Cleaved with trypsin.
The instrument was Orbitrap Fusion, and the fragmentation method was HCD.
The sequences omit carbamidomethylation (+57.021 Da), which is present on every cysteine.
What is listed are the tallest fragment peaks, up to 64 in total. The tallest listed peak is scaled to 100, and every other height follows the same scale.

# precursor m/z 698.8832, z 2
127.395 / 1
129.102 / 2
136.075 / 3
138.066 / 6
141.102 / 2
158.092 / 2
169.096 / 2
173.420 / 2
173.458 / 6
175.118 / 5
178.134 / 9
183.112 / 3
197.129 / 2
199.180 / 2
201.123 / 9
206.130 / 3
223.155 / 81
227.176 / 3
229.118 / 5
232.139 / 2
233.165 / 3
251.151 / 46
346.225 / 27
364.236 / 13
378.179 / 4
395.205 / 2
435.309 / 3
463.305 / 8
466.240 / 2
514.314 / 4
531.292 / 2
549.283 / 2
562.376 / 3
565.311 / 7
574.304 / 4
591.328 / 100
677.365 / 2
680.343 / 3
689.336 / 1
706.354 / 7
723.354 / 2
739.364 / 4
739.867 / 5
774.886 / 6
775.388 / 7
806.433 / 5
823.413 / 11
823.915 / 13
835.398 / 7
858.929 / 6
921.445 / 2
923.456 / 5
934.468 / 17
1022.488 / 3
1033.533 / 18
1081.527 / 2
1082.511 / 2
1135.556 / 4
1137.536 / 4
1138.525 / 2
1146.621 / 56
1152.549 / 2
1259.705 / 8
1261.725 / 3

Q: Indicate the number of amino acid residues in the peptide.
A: Peptide length = 12 residues.

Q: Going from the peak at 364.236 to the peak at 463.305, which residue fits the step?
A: A gap of 99.069 fits valine (V), residue mass 99.068.

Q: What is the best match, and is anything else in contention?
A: HILVVEDPVYGR
Probability correct: 99%

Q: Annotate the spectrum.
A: y1 = 175.12; y2 = 232.14; y3 = 395.21; y5 = 591.33; y6 = 706.35; y7 = 835.40; y8 = 934.47; y9 = 1033.53; y10 = 1146.62; y11 = 1259.71; b2 = 251.15; b3 = 364.24; b4 = 463.31; b5 = 562.38; y1-NH3 = 158.09; y3-NH3 = 378.18; y5-NH3 = 574.30; b3-H2O = 346.23; a2 = 223.16; a4 = 435.31; internal PV = 197.13; internal IL-CO = 199.18; internal VE-CO = 201.12; internal IL = 227.18; internal VE = 229.12; immonium Y = 136.08